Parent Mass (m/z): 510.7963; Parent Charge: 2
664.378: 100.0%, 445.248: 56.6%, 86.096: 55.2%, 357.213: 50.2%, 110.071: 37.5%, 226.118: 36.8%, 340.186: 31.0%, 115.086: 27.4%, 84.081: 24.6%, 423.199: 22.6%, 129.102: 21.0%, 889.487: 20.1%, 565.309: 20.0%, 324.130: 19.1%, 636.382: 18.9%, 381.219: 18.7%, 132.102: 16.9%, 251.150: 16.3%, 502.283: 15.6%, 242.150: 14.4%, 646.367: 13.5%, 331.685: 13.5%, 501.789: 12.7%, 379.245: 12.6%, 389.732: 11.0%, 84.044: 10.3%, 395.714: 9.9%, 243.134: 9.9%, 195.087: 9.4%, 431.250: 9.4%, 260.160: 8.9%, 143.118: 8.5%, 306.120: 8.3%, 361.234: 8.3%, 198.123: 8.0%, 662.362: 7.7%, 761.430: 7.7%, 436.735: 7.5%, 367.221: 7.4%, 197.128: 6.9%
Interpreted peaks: E-H2O immonium (84.044); K-NH3 immonium (84.081); L/I immonium (86.096); H immonium (110.071); y1 (132.102); HG internal (195.087); VP internal (197.128); PQ-CO internal (198.123); PQ internal (226.118); y2-H2O (242.150); y2-NH3 (243.134); LH internal (251.150); y2 (260.160); HGE-H2O internal (306.120); HGE internal (324.130); y3-NH3 (340.186); y3 (357.213); b3-H2O (361.234); b3 (379.245); b7^2 (381.219); HGEV internal (423.199); b8-NH3^2 (436.735); b8^2 (445.248); prec-H2O^2 (501.789); prec-NH3^2 (502.283); b5 (565.309); a6 (636.382); b6-H2O (646.367); b6 (664.378); b7 (761.430); b8 (889.487)
Likeliest peptide: KLHGEVPQI
Conf.: 0.99
Mods: none
Chemical formula: C46H77N13O13
Share of listed intensity explained: 86%
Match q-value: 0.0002
Protein: RAB11-binding protein RELCH (RELCH, Q9P260)

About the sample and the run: The specimen is from Homo sapiens. The sample: run type: fraction series; strain: SK-N-MC expressing HLA-A*02:01; material: cells; health: Ewing sarcoma; treatment: interferon gamma; dose: 100 IU/mL; time: 24 h; extract: HLA class I peptides (bb7.2 immunoprecipitation); fraction: 6. Enzyme: none (no digestion step). The instrument was Orbitrap Fusion, and the fragmentation method was HCD.